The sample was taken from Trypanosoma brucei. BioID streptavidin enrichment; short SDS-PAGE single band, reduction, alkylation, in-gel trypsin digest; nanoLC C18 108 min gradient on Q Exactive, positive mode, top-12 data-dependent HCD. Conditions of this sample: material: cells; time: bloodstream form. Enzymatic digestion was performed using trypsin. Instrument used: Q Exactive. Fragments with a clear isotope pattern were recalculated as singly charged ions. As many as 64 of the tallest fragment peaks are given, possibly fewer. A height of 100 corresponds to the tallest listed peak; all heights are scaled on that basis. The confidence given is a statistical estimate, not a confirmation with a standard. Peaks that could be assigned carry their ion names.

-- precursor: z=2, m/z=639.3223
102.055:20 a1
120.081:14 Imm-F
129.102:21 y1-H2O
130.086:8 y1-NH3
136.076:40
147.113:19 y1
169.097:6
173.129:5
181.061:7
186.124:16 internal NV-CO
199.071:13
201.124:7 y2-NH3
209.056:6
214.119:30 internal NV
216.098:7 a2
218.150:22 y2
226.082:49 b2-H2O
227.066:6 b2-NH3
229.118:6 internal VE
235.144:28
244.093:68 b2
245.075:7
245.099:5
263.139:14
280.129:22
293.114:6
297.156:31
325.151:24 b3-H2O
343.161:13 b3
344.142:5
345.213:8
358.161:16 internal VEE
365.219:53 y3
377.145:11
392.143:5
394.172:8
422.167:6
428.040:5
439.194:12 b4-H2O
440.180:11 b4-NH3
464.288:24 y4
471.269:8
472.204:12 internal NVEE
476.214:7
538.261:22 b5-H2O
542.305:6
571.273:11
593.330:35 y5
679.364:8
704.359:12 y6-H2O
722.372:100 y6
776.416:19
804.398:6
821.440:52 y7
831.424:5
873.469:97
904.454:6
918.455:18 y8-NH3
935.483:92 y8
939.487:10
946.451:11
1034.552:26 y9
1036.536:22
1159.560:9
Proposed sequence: ENVNVEEVFAK
P(correct): 99%
Mods: none; Calculated mass: 1276.6299 Da; Precursor error: +0.1 ppm; Explained intensity: 64%; Cleavages seen: 9 of 10; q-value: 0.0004; Organism: Trypanosoma brucei; Precursor neutral mass: 1276.630 Da; Residues whose order the peaks leave open: E1-N2